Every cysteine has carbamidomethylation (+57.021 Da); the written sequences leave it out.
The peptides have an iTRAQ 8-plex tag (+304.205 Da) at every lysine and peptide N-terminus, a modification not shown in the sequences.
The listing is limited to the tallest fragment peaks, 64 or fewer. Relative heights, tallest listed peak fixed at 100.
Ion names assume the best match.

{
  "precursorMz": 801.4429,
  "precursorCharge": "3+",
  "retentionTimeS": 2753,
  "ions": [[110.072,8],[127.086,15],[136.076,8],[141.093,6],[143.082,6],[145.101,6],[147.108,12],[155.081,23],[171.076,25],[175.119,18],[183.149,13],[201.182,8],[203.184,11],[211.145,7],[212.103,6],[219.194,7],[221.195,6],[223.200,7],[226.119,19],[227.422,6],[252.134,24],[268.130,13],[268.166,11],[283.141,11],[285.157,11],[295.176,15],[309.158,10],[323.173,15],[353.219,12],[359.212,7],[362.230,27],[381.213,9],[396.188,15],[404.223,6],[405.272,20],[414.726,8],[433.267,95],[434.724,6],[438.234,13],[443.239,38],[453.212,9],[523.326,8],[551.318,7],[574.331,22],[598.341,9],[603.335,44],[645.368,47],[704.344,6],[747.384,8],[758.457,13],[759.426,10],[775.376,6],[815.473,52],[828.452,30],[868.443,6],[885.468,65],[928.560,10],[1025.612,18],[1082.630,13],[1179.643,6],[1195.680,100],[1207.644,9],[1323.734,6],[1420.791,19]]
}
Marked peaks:
internal GP-CO: 127.086
internal P[+15.9949]G-CO: 143.082
internal GP: 155.081
internal P[+15.9949]G: 171.076
y1: 175.119
internal PL-CO: 183.149
internal PL: 211.145
internal PQ: 226.119
internal GPP: 252.134
internal P[+15.9949]GP: 268.130
internal GPL: 268.166
internal GPQ: 283.141
internal GPPG: 309.158
internal PPGA: 323.173
b1: 362.230
internal P[+15.9949]GPL: 381.213
internal P[+15.9949]GPQ: 396.188
y4: 404.223
a2: 405.272
b2: 433.267
internal P[+15.9949]GPLG: 438.234
internal P[+15.9949]GPQG: 453.212
internal P[+15.9949]GPLGI: 551.318
y6: 574.331
y13^2: 598.341
b4: 603.335
y7: 645.368
y8: 758.457
y17^2: 759.426
y9: 815.473
b6: 828.452
b7-NH3: 868.443
b7: 885.468
y10: 928.560
y11: 1025.612
y12: 1082.630
a11: 1179.643
y13: 1195.680
b11: 1207.644
y15: 1323.734
y16: 1420.791
Peptide: GAP[+15.9949]GPQGPPGAP[+15.9949]GPLGIAGLTGAR [0.75]

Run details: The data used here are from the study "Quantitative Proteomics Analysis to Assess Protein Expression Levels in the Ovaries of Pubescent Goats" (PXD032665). Organism(s): Capra hircus. The sample: strain: Anhui white goat; material: ovary; itraq mix: prepubertal and pubertal ovaries. Protein digestion was performed with trypsin. Data were collected on Q Exactive HF.